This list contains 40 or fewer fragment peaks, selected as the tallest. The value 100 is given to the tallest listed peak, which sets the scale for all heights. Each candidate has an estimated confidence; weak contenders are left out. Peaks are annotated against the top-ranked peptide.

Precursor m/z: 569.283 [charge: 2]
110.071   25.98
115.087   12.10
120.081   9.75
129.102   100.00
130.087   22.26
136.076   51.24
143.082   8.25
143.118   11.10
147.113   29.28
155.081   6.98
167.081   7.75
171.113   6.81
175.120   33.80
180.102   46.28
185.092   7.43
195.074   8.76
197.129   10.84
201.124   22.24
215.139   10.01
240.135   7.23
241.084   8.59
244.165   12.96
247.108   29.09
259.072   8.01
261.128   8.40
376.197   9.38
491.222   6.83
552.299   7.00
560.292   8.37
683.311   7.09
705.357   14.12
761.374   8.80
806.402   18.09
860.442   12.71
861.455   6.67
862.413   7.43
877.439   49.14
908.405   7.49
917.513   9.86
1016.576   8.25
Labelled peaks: {"y(1)": 175.12, "b(2)-CH4SO": 197.13, "b(2)": 261.13, "y(3)": 376.20, "y(4)": 491.22, "y(6)": 705.36, "y(7)": 806.40, "y(8)": 877.44}
Best match: IM[Oxidation]ATTIDNSR, confident, 99%
PTMs: oxidation on M2
Formula: C45H80N14O18S
Monoisotopic mass: 1136.5496 Da
Matched intensity: 22%
Cleavages seen: 6 of 9
Protein match: Keratin, type I cytoskeletal 15 (KRT15, P19012)
Measured neutral mass: 1136.551 Da
Order not shown by the fragments: I1-M2, T5-I6, N8-S9

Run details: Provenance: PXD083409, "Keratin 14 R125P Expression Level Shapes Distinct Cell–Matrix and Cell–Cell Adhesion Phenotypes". The biological source of the sample is Homo sapiens. Conditions of this sample: material: integrin adhesion complexes from keratinocytes; time: 72 h culture; extract: DTBP-crosslinked integrin adhesion complex isolation, in-gel trypsin digestion. Proteins were subjected to digestion with trypsin. Instrument | Q Exactive HF.